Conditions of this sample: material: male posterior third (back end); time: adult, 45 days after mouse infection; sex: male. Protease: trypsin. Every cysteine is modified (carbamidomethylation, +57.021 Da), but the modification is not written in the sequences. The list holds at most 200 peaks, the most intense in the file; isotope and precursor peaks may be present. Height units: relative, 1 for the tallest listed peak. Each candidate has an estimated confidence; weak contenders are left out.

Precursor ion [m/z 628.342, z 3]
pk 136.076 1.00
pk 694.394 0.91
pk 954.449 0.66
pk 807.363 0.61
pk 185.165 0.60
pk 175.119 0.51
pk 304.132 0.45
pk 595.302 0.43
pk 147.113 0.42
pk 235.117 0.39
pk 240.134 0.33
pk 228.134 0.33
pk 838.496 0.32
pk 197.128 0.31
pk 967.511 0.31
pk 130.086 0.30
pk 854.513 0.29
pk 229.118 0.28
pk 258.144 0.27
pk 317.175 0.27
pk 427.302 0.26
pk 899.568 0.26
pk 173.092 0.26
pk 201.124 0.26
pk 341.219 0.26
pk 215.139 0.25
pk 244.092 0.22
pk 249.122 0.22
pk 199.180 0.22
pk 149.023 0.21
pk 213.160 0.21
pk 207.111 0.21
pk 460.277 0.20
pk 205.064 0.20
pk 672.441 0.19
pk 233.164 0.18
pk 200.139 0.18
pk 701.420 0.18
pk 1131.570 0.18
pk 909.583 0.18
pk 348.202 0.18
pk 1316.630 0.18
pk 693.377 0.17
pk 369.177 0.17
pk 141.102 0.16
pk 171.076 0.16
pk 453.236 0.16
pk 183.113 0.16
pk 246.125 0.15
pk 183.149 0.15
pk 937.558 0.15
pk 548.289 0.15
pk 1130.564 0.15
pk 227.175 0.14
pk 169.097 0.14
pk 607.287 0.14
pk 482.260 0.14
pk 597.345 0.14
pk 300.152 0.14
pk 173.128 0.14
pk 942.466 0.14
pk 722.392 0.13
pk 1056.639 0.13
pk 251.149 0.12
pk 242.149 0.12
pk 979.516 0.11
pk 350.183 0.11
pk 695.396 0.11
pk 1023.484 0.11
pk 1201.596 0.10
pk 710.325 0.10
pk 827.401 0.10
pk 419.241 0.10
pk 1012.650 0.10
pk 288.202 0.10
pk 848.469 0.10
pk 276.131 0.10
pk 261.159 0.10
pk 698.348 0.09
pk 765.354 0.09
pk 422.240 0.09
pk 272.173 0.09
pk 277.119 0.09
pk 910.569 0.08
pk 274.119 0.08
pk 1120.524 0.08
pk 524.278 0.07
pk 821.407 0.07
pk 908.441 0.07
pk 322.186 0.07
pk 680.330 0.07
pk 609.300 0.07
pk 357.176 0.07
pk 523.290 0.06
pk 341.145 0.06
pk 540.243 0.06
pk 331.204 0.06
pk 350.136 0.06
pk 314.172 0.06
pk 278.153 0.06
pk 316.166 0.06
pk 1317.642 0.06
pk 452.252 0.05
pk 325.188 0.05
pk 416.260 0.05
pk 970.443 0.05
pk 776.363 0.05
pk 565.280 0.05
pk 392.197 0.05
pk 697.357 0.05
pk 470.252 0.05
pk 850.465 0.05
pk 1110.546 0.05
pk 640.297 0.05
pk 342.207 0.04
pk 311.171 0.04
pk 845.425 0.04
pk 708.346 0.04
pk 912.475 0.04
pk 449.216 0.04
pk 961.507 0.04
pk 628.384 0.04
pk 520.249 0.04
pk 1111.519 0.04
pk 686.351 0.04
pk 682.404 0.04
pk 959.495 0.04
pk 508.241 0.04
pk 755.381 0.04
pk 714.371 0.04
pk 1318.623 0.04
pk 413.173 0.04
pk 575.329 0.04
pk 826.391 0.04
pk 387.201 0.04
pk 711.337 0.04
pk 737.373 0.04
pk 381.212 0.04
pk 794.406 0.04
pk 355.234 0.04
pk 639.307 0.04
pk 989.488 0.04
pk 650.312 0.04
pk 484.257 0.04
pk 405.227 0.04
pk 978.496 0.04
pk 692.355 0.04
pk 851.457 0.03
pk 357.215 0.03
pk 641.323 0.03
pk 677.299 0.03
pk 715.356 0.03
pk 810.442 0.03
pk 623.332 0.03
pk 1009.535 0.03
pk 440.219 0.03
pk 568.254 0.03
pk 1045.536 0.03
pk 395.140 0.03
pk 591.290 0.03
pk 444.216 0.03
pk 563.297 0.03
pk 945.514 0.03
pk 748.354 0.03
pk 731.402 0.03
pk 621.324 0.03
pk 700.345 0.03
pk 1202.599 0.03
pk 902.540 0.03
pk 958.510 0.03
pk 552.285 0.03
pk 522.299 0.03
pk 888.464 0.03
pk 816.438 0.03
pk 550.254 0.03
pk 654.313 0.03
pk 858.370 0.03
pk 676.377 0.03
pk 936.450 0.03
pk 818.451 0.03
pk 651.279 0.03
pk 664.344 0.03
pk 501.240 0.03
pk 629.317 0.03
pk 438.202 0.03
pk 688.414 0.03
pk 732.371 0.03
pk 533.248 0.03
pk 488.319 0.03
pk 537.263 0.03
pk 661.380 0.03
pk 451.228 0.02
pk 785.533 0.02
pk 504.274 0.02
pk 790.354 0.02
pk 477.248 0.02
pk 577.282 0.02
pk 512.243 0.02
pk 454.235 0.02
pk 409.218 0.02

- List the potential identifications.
  IVQLLDAYCLPHLAEK
Estimated probability: 99%

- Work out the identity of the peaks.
  147.11 (y1), 460.28 (y4), 694.39 (y6), 967.51 (y8), 484.26 (y8 2+), 1130.56 (y9), 1201.60 (y10), 1316.63 (y11), 715.36 (y12 2+), 213.16 (b2), 341.22 (b3), 130.09 (y1-NH3), 258.14 (y2-H2O), 676.38 (y6-H2O), 650.31 (y11-NH3 2+), 185.17 (a2), 314.17 (int. LAE), 322.19 (int. HLA), 348.20 (int. LPH), 350.14 (int. DAY), 355.23 (int. QLL), 395.14 (int. AYC), 419.24 (int. PHLA), 451.23 (int. HLAE), 136.08 (immonium Y), 695.40 (y6 isotope), 1131.57 (y9 isotope), 1202.60 (y10 isotope), 1317.64 (y11 isotope)

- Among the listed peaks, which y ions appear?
  y1, y4, y6, y8, y9, y10, y11 and y12.

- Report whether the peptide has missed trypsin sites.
  Zero missed sites.